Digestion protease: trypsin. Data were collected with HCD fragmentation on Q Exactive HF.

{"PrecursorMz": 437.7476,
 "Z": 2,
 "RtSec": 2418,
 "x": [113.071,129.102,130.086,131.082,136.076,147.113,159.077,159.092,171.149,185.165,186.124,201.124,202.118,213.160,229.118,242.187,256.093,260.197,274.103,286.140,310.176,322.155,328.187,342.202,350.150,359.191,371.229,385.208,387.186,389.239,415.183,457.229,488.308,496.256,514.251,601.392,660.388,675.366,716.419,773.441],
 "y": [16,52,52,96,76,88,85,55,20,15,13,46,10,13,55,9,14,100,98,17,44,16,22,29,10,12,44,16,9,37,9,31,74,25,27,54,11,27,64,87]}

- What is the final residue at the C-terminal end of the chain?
  Lysine (K).

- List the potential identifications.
  TGDIVEIK (confident, 99%)

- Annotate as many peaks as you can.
  260.197 (y(2)), 274.103 (b(3)), 131.082 (a(2)), 147.113 (y(1)), 773.441 (y(7)), 159.077 (b(2)), 488.308 (y(4)), 716.419 (y(6)), 229.118 (int. DI), 601.392 (y(5)), 129.102 (y(1)-18), 130.086 (y(1)-17), 201.124 (int. DI-28), 371.229 (y(3)-18), 389.239 (y(3)), 457.229 (int. DIVE), 342.202 (int. IVE), 328.187 (int. DIV), 286.140 (int. GDI), 385.208 (int. GDIV), 185.165 (int. IV-28), 256.093 (b(3)-18), 213.160 (int. IV), 359.191 (a(4)), 387.186 (b(4)), 242.187 (y(2)-18)

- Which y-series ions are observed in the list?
  y1, y2, y3, y4, y5, y6 and y7.

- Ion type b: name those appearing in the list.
  b2, b3 and b4.

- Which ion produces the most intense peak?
  At m/z 260.197 the ion is y(2), which denotes the last 2 residues (IK), charge 1+.